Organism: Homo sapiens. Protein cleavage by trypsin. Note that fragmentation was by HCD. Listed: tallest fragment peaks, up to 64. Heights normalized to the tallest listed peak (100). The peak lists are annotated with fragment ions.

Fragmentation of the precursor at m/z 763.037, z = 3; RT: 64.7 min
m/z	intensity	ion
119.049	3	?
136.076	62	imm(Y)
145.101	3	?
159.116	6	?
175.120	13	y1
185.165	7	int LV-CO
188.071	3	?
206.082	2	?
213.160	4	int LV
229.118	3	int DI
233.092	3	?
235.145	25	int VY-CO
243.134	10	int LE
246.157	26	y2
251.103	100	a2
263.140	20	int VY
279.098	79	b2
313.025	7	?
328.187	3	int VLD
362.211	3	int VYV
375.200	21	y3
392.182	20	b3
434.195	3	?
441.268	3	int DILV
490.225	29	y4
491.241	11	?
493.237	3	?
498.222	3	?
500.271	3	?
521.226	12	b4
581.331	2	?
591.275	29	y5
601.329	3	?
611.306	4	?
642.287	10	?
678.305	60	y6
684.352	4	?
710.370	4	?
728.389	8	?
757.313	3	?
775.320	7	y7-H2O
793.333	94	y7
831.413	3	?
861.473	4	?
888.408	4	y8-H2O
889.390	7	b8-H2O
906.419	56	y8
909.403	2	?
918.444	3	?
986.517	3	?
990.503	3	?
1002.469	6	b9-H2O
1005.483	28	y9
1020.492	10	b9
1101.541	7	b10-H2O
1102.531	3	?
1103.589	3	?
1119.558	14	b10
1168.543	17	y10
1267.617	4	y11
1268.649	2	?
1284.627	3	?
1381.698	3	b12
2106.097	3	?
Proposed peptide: DYLEGTDILVYVLDSTDEAR
How sure: very strong, 99%
Not ruled out: -
Modified residues: none | Matched intensity: 87% | Backbone bonds with an ion: 14 of 19 | Organism: Homo sapiens